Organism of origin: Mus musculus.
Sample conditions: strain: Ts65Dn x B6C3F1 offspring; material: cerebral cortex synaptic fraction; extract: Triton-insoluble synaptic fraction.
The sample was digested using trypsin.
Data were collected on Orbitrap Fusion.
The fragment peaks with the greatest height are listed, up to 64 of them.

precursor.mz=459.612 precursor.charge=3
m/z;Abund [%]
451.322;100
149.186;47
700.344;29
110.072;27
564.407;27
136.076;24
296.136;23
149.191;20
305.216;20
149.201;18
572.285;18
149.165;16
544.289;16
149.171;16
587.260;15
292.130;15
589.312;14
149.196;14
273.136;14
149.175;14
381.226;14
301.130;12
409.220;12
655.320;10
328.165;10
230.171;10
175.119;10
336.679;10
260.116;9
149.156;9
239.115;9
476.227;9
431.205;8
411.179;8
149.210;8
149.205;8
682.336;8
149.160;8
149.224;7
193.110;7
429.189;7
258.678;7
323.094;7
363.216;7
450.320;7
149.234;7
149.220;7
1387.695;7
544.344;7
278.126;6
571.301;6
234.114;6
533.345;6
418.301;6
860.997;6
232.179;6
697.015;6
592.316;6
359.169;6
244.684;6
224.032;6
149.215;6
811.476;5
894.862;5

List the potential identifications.
LGTHYQIIK[TMTpro] (confidence 0.99)

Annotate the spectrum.
110.072 H immonium, 136.076 Y immonium, 278.126 GTH-H2O internal, 296.136 GTH internal, 305.216 tag ion, 381.226 a_4, 409.220 b_4, 429.189 HYQ internal, 451.322 y_1, 544.289 a_5, 564.407 y_2, 572.285 b_5, 682.336 b_6-H2O, 700.344 b_6

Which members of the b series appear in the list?
b4, b5 and b6.

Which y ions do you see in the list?
y1 and y2.

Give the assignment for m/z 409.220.
That's b_4 at m/z 409.220, in other words the first 4 residues (LGTH), charge 1+.

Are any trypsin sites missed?
Zero missed sites.